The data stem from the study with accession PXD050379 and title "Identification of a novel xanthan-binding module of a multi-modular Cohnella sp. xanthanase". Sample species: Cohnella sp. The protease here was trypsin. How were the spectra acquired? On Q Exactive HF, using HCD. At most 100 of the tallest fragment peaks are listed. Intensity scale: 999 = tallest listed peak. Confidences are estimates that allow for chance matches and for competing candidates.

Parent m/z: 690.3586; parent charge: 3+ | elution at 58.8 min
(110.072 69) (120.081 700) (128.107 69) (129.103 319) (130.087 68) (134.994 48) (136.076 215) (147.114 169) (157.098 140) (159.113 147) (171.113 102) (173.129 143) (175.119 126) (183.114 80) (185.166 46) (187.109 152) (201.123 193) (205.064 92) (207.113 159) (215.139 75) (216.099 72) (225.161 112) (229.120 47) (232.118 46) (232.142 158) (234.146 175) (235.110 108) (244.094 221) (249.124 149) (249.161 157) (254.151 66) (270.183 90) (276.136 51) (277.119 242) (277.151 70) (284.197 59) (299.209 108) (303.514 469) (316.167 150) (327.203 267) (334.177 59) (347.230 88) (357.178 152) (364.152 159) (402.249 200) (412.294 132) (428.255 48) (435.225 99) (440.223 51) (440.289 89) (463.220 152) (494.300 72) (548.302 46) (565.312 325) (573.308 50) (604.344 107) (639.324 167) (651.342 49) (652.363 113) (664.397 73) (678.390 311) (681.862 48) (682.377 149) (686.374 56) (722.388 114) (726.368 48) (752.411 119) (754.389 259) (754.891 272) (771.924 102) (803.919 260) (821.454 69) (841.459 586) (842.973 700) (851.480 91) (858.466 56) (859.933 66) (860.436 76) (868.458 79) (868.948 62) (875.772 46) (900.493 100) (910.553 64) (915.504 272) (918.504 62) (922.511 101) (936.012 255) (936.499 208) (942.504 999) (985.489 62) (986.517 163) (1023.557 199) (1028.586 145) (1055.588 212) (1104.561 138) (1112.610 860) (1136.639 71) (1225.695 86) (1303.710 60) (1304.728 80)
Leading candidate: VSFEVGM(ox)FQLGGHGLFLSK (confidence 0.99)
Modifications: oxidation on M7
Chemical formula: C96H145N23O26S
Theoretical neutral mass: 2068.0452 Da
Backbone bonds with an ion: 14 of 18
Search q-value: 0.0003
Source protein: Ornithine carbamoyltransferase (argF, A0ABT6TU46)
Position in protein: 72-90
Order taken from the database: G6-M7, F8-Q9, G12-H13, G14-L15
Fragment assignments: 110.072 (imm H); 120.081 (imm F); 129.103 (y1-H2O+); 130.087 (y1-NH3+); 147.114 (y1+); 159.113 (a2+); 187.109 (b2+); 234.146 (y2+); 316.167 (b3-H2O+); 334.177 (b3+); 347.230 (y3+); 364.152 (SFE internal); 435.225 (a4+); 463.220 (b4+); 494.300 (y4+); 652.363 (y12++); 664.397 (y6+); 722.388 (y14-CH4SO++); 754.389 (y14++); 754.891 (y14++ iso1); 771.924 (y15-CH4SO++); 803.919 (y15++); 841.459 (y8-NH3+); 858.466 (y8+); 859.933 (y16-NH3++); 860.436 (y16-NH3++ iso1); 868.458 (y16++); 915.504 (y9+); 985.489 (y18++); 1028.586 (y10+); 1303.710 (y12+)